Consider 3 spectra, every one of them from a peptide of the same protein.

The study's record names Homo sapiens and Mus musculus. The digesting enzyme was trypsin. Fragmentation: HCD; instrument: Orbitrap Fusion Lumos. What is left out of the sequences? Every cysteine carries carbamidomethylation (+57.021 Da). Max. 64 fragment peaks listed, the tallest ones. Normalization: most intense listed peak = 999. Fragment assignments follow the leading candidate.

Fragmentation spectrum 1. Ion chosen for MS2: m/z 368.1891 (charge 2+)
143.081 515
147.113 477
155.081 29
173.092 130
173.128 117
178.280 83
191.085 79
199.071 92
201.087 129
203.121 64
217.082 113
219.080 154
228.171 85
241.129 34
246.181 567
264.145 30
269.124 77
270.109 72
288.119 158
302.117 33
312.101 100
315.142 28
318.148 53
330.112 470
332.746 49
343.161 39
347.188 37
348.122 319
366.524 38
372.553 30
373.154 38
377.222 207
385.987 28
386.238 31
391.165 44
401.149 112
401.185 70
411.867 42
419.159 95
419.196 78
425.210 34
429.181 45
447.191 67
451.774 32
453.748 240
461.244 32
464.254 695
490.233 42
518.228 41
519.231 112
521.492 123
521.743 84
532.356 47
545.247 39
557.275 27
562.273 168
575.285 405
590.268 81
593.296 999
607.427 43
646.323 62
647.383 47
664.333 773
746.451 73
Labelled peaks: b2 at 143.08, y1 at 147.11, internal AE-CO at 173.09, internal SM-CO at 191.09, internal ES-H2O at 199.07, internal AE at 201.09, internal ES at 217.08, internal SM at 219.08, y2-H2O at 228.17, y2 at 246.18, internal AES-H2O at 270.11, internal AES at 288.12, internal SMV at 318.15, internal ESM-H2O at 330.11, internal ESM at 348.12, y3 at 377.22, internal AESM at 419.16, internal ESMV at 447.19, y4 at 464.25, y5-H2O at 575.29, y5 at 593.30, y6-H2O at 646.32, y6 at 664.33
Potential peptides:
* AAESMVK	high, 99%

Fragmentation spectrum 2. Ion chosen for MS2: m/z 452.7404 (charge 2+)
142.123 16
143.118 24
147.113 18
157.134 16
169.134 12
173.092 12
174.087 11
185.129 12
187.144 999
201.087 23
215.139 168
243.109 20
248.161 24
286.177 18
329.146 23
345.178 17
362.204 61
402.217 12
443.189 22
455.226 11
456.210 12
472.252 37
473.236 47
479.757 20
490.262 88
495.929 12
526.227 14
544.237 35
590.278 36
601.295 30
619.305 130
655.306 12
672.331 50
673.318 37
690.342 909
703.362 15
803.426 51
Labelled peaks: y1 at 147.11, internal LA-CO at 157.13, internal AE-CO at 173.09, internal LA at 185.13, a2 at 187.14, internal AE at 201.09, b2 at 215.14, internal QN at 243.11, y2 at 248.16, b3 at 286.18, internal AEQ at 329.15, y3-NH3 at 345.18, y3 at 362.20, y7++ at 402.22, internal AEQN at 443.19, y4-H2O at 472.25, y4-NH3 at 473.24, y4 at 490.26, y5-H2O at 601.30, y5 at 619.31, y6-H2O at 672.33, y6-NH3 at 673.32, y6 at 690.34, y7 at 803.43
Potential peptides:
* TLAEQNTK	high, 99%

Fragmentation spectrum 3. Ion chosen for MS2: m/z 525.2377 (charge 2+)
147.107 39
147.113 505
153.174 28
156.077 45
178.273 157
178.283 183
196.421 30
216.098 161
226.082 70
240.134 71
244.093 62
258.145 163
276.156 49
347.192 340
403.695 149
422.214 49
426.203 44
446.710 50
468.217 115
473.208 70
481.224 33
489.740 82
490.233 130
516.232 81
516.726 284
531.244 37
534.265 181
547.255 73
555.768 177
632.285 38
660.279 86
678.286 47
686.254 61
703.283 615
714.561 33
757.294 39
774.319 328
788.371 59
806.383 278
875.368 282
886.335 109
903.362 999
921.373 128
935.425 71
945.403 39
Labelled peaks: y1 at 147.11, a2 at 216.10, b2-H2O at 226.08, b2 at 244.09, y2-H2O at 258.15, y2 at 276.16, y3 at 347.19, y7++ at 403.70, y8++ at 468.22, precursor-H2O++ at 516.23, precursor-NH3++ at 516.73, b6-NH3 at 686.25, b6 at 703.28, b7-NH3 at 757.29, b7 at 774.32, y7-H2O at 788.37, y7 at 806.38, a8 at 875.37, b8-NH3 at 886.34, b8 at 903.36, y8 at 935.43
Potential peptides:
* NEGRMDAEK	high, 99%

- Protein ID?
  Zinc finger protein 638 (ZNF638, Q14966, Homo sapiens).